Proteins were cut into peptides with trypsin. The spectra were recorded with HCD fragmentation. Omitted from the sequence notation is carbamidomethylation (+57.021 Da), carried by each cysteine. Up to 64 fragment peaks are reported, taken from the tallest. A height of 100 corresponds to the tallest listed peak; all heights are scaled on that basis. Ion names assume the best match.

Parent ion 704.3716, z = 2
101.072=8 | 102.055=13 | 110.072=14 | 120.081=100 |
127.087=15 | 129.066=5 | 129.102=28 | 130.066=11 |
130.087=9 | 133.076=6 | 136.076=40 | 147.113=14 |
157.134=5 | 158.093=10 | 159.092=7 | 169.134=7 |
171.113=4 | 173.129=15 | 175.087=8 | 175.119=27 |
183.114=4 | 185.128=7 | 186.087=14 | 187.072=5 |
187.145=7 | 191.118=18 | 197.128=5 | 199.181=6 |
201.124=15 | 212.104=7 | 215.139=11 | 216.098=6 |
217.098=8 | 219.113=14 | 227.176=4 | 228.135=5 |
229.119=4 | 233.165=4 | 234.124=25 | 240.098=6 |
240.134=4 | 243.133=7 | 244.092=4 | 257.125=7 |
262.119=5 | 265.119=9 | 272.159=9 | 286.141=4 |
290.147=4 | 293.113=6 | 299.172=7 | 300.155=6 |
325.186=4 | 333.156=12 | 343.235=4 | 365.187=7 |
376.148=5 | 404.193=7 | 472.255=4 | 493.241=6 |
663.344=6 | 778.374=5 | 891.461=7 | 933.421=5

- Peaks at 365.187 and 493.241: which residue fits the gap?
  Measured gap 128.054 versus residue mass 128.059: a match to glutamine (Q).

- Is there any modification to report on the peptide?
  None.

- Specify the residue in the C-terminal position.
  It is lysine (K).

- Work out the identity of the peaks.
    147.113 y1
  365.187 y3
  493.241 y4
  663.344 y6
  778.374 y7
  891.461 y8
  219.113 b2
  333.156 b3
  404.193 b4
  129.102 y1-18
  130.087 y1-17
  191.118 a2
  257.125 int(ANA)
  286.141 int(DAV)
  299.172 int(NAL)
  300.155 int(LDA)
  101.072 immonium Q
  120.081 immonium F

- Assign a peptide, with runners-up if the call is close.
  FANALLDAVQSMK
Reliability: 99%

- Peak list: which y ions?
  y1, y3, y4, y6, y7 and y8.

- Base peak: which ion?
  mz=120.081; ion=immonium F; description=the immonium ion of phenylalanine

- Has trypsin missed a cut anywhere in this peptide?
  None.

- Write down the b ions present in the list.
  b2, b3 and b4.